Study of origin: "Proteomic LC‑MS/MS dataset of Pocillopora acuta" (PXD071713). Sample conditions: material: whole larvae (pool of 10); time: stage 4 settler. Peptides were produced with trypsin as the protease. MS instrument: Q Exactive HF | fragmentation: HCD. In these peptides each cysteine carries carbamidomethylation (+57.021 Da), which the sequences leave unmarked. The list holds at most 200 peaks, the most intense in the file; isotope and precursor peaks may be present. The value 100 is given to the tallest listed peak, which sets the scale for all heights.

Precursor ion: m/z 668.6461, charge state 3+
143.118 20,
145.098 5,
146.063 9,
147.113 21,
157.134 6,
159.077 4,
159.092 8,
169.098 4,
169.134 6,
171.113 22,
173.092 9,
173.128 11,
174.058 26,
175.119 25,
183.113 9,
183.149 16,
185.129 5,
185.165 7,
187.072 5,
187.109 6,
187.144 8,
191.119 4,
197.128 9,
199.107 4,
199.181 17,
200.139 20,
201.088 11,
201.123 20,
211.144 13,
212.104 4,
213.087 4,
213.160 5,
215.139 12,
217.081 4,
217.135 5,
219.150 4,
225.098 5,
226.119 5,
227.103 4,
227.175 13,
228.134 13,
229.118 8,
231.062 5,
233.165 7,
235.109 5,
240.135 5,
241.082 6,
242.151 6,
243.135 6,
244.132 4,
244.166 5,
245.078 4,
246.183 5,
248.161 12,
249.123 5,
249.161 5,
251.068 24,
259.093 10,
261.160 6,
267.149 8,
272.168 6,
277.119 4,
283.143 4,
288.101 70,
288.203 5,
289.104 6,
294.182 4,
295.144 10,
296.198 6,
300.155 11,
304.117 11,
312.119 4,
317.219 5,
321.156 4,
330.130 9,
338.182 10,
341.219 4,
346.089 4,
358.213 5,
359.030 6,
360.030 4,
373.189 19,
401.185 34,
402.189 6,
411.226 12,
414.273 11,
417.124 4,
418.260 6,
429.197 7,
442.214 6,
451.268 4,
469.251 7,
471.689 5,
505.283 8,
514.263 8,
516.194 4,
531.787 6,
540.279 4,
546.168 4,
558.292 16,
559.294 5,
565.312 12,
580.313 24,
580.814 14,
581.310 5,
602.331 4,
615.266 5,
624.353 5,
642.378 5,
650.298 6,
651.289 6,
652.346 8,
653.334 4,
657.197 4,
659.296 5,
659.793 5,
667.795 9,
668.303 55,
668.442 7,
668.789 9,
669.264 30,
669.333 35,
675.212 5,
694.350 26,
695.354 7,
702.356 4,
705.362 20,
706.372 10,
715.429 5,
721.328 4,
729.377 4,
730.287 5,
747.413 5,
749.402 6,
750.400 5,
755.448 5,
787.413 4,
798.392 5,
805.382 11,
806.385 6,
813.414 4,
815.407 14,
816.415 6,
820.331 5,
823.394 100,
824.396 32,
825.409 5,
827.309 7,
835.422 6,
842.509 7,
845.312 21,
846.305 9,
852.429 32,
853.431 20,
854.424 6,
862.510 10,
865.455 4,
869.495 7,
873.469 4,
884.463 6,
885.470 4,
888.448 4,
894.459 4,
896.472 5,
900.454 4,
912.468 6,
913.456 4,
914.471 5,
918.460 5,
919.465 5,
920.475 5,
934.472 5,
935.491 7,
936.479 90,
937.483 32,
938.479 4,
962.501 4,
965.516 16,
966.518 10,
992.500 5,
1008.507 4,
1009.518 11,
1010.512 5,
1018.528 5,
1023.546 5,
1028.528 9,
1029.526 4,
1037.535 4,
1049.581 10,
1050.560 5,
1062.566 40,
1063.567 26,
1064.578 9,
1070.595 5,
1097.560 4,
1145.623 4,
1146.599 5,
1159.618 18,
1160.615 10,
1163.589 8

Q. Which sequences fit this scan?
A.
* VAEEADDDPPLFFFYTK [99%]

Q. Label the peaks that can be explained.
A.
143.118 a2
147.113 y1
171.113 b2
248.161 y2
300.155 b3
312.119 int. AEE-H2O
330.130 int. AEE
346.089 int. DDD
358.213 int. PLF
411.226 y3
417.124 int. ADDD
429.197 b4
442.214 int. FFF
505.283 int. PLFF
531.787 y8++
540.279 y4-H2O
558.292 y4
559.294 y4 isotope
580.313 y9++
580.814 y9++ isotope
581.310 y9++ 2nd isotope
602.331 int. PPLFF
615.266 b6
652.346 int. PLFFF
705.362 y5
730.287 b7
749.402 int. PPLFFF
750.400 int. PPLFFF isotope
815.407 int. PLFFFY
816.415 int. PLFFFY isotope
827.309 b8-H2O
845.312 b8
852.429 y6
853.431 y6 isotope
965.516 y7
966.518 y7 isotope
1062.566 y8
1063.567 y8 isotope
1064.578 y8 2nd isotope
1159.618 y9
1160.615 y9 isotope